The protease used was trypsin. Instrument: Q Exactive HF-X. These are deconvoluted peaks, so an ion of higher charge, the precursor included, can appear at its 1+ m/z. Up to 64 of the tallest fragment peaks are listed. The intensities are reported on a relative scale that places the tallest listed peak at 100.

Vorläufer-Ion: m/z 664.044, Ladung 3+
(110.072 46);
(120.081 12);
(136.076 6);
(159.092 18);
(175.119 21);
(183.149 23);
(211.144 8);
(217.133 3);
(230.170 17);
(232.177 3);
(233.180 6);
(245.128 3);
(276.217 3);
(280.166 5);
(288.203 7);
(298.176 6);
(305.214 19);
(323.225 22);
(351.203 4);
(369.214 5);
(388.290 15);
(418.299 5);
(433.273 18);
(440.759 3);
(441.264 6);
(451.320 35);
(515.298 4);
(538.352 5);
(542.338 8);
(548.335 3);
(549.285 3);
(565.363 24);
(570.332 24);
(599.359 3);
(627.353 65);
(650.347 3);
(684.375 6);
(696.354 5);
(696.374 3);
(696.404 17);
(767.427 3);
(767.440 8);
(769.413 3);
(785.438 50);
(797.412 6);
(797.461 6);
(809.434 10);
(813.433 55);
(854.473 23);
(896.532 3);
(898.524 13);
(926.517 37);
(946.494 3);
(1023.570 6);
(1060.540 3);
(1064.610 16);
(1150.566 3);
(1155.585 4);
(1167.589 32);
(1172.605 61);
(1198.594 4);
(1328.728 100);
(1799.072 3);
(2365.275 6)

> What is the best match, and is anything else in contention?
{"(+304.21)-QHGWLPISAMNK(+304.21)": "secure"}

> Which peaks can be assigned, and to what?
110.072 (imm H); 159.092 (imm W); 183.149 (internal LP-CO); 211.144 (internal LP); 280.166 (internal PIS-H2O); 298.176 (internal PIS); 305.214 (cleaved tag); 369.214 (internal PISA); 433.273 (b1); 451.320 (y1); 542.338 (a2); 548.335 (y2-NH3); 565.363 (y2); 570.332 (b2); 599.359 (a3); 627.353 (b3); 696.404 (y3); 767.440 (y4); 785.438 (a4); 813.433 (b4); 854.473 (y5); 898.524 (a5); 926.517 (b5); 1023.570 (b6); 1064.610 (y7)

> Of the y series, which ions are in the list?
y1, y2, y3, y4, y5 and y7.

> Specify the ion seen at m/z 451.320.
The ion observed at m/z 451.320 is y1. It represents the last residue (K), charge 1+.